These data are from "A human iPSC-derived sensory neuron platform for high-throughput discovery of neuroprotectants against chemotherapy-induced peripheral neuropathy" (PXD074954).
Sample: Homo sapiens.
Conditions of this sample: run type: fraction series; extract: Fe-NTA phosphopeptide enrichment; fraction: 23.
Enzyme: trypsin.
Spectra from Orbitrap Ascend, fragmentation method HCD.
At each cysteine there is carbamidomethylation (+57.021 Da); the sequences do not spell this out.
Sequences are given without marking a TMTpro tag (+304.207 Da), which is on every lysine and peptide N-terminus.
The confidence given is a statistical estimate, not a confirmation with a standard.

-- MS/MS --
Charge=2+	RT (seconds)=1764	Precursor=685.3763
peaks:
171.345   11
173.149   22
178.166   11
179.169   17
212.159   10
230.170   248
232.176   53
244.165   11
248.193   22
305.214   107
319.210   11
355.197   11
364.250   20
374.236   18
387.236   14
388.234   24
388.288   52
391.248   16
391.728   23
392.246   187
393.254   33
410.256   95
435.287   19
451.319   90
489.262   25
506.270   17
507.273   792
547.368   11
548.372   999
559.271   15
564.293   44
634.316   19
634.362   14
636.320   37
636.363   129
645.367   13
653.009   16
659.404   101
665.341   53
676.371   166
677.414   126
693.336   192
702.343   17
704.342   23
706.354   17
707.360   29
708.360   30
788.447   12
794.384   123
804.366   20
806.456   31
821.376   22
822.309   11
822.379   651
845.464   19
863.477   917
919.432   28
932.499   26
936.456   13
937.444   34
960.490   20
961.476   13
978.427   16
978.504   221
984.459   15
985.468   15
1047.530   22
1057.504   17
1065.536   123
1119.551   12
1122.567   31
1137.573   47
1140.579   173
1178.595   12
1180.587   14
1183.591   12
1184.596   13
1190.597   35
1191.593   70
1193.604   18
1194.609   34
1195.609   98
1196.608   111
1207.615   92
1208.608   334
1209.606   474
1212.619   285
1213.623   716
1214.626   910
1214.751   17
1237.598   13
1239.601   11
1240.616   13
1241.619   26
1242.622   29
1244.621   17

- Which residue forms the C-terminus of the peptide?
  Lysine, i.e. K.

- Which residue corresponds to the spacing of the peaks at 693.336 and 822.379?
  A difference of 129.043 is observed; it matches glutamate (E), residue mass 129.043.

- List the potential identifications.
  SDGEEPK [99%]

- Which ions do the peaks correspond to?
  305.214 is tag ion | 364.250 is a1 | 392.246 is b1 | 451.319 is y1 | 489.262 is b2-H2O | 507.273 is b2 | 548.372 is y2 | 564.293 is b3 | 659.404 is y3-H2O | 665.341 is a4 | 676.371 is p-H2O++ | 677.414 is y3 | 693.336 is b4 | 788.447 is y4-H2O | 794.384 is a5 | 804.366 is b5-H2O | 806.456 is y4 | 822.379 is b5 | 845.464 is y5-H2O | 863.477 is y5 | 919.432 is b6 | 960.490 is y6-H2O | 961.476 is y6-NH3 | 978.504 is y6

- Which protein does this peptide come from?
  BRCA1-A complex subunit RAP80 (UIMC1, Q96RL1), residues 46 to 52.

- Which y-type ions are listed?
  y1, y2, y3, y4, y5 and y6.

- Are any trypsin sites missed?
  Count: 0.